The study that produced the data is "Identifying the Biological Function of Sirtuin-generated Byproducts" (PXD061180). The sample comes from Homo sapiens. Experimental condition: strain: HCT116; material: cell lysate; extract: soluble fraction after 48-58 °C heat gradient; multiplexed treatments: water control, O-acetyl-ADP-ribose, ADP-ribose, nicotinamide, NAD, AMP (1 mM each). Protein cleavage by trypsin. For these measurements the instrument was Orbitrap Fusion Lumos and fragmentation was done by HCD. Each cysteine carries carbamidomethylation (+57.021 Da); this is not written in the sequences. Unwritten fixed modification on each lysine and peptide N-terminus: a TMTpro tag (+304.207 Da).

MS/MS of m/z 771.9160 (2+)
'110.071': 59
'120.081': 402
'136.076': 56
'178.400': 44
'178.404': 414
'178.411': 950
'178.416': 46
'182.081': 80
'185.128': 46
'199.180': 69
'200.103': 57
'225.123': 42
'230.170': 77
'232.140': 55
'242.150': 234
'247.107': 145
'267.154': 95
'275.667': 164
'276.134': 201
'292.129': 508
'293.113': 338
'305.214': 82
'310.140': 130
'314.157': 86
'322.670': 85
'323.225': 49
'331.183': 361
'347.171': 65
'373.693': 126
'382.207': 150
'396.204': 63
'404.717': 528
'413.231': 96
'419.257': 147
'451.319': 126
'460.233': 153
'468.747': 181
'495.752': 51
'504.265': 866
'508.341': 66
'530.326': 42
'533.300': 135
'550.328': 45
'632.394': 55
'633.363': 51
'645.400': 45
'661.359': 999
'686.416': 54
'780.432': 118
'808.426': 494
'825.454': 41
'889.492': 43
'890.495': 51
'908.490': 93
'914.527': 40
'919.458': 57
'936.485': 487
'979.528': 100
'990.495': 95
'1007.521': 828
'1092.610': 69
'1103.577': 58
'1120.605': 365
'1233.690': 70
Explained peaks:
ion	m/z
y1+ +Y	182.081
y2+ +Q	310.140
b1+ +N	419.257
b2+ +N	533.300
b3+ +Q	661.359
b4+ +F	808.426
b5+ +Q	936.485
b6+ +A	1007.521
b7+ +L	1120.605
b8+ +L	1233.690
y2-H2O+	292.129
y2-NH3+	293.113
b5-NH3+	919.458
b6-NH3+	990.495
b7-NH3+	1103.577
a3+	633.363
a4+	780.432
a5+	908.490
a6+	979.528
a7+	1092.610
AL internal	185.128
QA internal	200.103
LQ internal	242.150
QF internal	276.134
FQA internal	347.171
immonium F	120.081
immonium Y	136.076
intact tag	305.214
Putative IDs:
1) NNQFQALLQY (99%)
Mods: only the fixed ones | Mass error: +0.8 ppm | Bonds covered: 9 of 9 | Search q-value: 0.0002 | Precursor neutral mass: 1541.817 Da | Cleavage: one end was not made by the enzyme | Order taken from the database: none